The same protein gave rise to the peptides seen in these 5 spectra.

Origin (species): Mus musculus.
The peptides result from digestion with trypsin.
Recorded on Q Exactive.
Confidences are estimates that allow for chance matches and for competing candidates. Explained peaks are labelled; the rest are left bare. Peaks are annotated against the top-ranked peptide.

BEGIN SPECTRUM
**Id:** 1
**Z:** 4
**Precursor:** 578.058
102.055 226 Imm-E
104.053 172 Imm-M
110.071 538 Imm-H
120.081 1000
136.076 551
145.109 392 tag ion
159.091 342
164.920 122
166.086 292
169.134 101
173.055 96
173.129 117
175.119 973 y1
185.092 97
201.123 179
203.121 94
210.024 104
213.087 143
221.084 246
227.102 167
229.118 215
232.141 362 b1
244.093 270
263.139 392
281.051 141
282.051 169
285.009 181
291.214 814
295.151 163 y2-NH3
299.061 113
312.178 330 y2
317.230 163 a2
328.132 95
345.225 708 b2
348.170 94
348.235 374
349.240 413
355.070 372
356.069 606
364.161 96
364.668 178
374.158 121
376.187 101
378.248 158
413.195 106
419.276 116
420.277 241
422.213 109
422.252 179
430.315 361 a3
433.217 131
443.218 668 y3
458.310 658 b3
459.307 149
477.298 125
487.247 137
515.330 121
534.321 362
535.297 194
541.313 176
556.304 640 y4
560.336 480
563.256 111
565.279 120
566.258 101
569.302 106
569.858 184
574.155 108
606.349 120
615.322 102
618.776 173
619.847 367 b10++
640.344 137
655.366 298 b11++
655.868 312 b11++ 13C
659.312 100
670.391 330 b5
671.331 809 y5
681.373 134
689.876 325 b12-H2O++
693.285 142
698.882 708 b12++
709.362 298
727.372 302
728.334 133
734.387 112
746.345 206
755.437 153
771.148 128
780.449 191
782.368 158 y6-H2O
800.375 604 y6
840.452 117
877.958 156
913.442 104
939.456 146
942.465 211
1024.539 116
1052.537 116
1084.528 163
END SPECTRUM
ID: [iTRAQ4plex]-SLLPDVRPSEASLEDIMHR 0.99

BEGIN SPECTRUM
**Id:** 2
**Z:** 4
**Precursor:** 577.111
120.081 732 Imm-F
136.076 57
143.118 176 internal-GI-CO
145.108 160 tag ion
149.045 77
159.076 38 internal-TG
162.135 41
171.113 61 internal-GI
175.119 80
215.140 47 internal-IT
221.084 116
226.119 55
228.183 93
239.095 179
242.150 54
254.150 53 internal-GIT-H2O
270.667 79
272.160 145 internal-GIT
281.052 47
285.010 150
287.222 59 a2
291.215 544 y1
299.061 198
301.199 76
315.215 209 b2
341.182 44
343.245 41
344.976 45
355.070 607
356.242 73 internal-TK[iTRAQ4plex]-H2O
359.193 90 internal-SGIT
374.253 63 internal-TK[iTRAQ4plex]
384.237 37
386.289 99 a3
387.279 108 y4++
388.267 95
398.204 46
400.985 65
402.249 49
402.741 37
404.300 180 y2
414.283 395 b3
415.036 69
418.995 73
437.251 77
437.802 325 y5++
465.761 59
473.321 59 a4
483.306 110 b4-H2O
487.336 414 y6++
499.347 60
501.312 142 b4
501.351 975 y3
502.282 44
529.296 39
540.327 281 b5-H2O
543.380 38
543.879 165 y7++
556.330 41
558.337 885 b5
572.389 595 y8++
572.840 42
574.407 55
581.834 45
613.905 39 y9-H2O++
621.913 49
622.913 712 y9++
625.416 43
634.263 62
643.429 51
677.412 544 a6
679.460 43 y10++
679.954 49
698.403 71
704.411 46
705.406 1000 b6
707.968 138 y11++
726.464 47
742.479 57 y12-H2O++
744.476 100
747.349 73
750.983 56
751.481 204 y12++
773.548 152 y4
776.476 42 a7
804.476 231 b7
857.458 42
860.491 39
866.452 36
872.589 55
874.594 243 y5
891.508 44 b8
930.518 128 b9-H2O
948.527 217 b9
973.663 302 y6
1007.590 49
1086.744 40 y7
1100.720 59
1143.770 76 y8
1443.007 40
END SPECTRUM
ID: [iTRAQ4plex]-GLVSGFVSGITGIVTK[iTRAQ4plex]PIK[iTRAQ4plex] 0.99

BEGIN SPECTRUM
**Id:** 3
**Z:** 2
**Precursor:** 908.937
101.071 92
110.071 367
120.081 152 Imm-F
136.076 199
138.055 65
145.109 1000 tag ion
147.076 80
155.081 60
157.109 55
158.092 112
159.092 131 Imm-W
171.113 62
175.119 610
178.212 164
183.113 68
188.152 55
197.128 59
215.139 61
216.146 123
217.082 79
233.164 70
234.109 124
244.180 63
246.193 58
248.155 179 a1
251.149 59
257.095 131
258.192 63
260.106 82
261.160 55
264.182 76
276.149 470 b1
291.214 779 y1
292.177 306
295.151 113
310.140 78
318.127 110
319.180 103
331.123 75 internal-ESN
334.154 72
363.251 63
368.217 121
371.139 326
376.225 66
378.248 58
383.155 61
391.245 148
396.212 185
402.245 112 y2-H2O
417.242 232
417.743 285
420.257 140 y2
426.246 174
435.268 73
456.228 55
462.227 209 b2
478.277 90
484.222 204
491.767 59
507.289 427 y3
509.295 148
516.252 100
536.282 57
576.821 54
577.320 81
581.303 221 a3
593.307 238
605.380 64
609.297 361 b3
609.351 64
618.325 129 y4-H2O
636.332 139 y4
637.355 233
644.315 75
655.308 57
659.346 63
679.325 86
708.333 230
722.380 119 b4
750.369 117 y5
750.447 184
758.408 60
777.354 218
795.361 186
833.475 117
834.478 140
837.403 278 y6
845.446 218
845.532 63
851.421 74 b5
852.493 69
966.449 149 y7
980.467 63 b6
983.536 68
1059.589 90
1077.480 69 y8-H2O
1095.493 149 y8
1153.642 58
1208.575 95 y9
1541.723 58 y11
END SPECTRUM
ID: [iTRAQ4plex]-MWFLEESNESEK[iTRAQ4plex] 0.99

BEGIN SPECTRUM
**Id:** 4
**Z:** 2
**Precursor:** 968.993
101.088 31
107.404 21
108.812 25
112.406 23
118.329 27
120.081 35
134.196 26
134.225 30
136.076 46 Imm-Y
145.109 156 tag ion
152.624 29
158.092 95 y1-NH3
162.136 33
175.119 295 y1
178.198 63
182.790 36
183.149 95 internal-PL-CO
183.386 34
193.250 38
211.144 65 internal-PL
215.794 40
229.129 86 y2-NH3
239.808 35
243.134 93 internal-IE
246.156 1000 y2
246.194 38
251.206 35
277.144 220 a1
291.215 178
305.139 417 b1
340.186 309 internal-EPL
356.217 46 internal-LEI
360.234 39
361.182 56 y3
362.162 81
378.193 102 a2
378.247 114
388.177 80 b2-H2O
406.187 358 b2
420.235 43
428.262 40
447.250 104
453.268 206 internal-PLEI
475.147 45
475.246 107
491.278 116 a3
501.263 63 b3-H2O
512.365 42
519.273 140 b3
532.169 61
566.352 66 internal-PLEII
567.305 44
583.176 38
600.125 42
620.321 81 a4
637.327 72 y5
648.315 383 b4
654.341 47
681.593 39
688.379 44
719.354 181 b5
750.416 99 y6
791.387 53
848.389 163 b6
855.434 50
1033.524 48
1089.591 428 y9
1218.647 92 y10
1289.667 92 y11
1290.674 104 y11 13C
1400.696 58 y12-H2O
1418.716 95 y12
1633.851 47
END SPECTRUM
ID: [iTRAQ4plex]-C[Carbamidomethyl]TIEAEPLEIIYDAR 0.99

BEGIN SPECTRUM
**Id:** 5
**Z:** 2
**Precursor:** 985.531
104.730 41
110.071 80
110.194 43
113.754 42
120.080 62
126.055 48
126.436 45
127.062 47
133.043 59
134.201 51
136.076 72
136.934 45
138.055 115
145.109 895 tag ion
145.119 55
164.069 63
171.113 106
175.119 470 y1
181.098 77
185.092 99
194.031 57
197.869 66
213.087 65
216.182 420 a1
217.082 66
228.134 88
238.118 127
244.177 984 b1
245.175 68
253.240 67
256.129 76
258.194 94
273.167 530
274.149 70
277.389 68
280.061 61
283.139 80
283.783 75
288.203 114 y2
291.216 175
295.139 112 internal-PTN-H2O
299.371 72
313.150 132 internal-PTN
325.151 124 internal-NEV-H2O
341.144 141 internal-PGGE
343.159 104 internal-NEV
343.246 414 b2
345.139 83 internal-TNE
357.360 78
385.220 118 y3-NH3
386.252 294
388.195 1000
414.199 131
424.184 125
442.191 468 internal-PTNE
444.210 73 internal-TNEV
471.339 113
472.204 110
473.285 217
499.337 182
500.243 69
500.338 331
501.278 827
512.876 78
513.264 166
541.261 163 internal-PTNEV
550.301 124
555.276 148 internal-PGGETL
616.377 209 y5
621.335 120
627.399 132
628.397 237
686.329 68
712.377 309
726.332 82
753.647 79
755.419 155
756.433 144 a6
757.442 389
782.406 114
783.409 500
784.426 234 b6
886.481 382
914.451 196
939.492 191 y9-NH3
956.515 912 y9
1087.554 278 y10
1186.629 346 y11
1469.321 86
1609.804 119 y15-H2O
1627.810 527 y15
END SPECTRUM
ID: [iTRAQ4plex]-VVPTNEVMPGGETLNLR 0.99

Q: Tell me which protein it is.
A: Intermembrane lipid transfer protein VPS13A (Vps13a, Q5H8C4).